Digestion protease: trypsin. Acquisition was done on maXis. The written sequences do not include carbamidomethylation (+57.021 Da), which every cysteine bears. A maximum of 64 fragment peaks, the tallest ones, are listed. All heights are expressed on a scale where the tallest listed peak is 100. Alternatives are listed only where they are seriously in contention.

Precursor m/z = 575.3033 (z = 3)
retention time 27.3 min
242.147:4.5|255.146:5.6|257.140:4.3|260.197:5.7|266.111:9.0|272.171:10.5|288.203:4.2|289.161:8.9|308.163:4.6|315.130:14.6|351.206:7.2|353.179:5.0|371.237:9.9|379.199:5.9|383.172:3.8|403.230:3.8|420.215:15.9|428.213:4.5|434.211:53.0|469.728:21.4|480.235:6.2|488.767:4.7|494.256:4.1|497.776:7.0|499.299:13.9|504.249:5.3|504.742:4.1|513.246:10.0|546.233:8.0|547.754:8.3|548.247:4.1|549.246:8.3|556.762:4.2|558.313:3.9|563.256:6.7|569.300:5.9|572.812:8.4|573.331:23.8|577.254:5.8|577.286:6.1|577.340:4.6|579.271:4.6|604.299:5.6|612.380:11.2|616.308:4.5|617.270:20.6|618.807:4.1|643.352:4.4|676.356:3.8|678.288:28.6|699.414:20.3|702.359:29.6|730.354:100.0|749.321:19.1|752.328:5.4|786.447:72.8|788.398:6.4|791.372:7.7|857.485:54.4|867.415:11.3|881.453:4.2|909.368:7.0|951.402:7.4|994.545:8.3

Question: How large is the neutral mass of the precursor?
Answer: 1722.888 Da; that is (m/z − 1.00728) times 3.

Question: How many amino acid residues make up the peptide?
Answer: 15 residues.

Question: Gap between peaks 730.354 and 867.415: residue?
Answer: Difference 137.061, in line with histidine (H) (residue mass 137.059).

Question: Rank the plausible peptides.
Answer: MREEALHASSLQVPR (99%)

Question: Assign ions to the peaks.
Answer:
255.146 → y2-NH3
272.171 → y2
371.237 → y3
434.211 → b7^2+
469.728 → b8^2+
488.767 → y9-H2O^2+
497.776 → y9^2+
499.299 → y4
513.246 → b9^2+
546.233 → b4
547.754 → b10-H2O^2+
548.247 → b10-NH3^2+
556.762 → b10^2+
569.300 → p-H2O^3+
604.299 → b11-H2O^2+
612.380 → y5
617.270 → b5
699.414 → y6
702.359 → a6
730.354 → b6
786.447 → y7
857.485 → y8
867.415 → b7
994.545 → y9

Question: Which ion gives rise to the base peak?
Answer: The peak at m/z 730.354 is the ion b6, which here means the first 6 residues (MREEAL), charge 1+.

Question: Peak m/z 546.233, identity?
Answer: The identity of the m/z 546.233 peak is b4: the first 4 residues (MREE), charge 1+.

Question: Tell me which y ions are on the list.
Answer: y2, y3, y4, y5, y6, y7, y8 and y9.

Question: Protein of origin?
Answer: GTPase LSG1-1 (LSG1-1, Q9SHS8), residues 95 to 109 (not unique: other genes encoding it, 2).